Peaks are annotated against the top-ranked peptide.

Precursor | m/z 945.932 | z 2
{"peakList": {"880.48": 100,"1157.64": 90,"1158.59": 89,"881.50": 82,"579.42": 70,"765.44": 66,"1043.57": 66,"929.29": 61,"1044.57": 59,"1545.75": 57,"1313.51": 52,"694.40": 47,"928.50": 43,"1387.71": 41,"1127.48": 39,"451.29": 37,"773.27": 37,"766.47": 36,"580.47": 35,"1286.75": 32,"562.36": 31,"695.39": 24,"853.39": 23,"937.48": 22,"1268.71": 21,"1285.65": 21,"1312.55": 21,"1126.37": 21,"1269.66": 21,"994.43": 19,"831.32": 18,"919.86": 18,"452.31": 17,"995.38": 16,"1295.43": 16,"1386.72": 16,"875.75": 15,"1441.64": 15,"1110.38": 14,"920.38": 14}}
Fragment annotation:
y1	451.29
y2-NH3	562.36
y2	579.42
y2 isotope	580.47
y3	694.40
y3 isotope	695.39
y4	765.44
y4 isotope	766.47
y11++	773.27
b7-NH3	831.32
y12++	853.39
y5	880.48
b8-NH3	994.43
y6	1043.57
b9	1126.37
y7	1157.64
y8-NH3	1268.71
y8-NH3 isotope	1269.66
y8	1285.65
b11-NH3	1295.43
b11	1312.55
y9	1386.72
Ranked matches:
  WC(+57.02)GTTQNYDADQK(+304.21) - secure
PTMs: carbamidomethylation on C2 and a TMTpro tag on K13
Formula: C74[13C]7H120N20[15N]2O28S
Bond coverage: 11 of 12
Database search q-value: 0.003
Protein: Fibronectin (FN1, P02751)
Position in protein: 445-457
Taxon: Homo sapiens
Precursor neutral mass: 1889.849 Da
Order taken from the database: G3-T4

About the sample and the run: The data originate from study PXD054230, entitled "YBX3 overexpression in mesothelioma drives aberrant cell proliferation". The sample was sourced from Homo sapiens. Sample details: material: cultured cells; extract: OOPS interface (RNA-bound proteins); mixed conditions: mesothelioma patient-derived cell lines 7T, 8T, 13T and healthy primary control cells. Proteolytic enzyme: trypsin. For these measurements the instrument was Orbitrap Fusion Lumos and fragmentation was done by CID. Fragment m/z values are accurate only to about 0.5.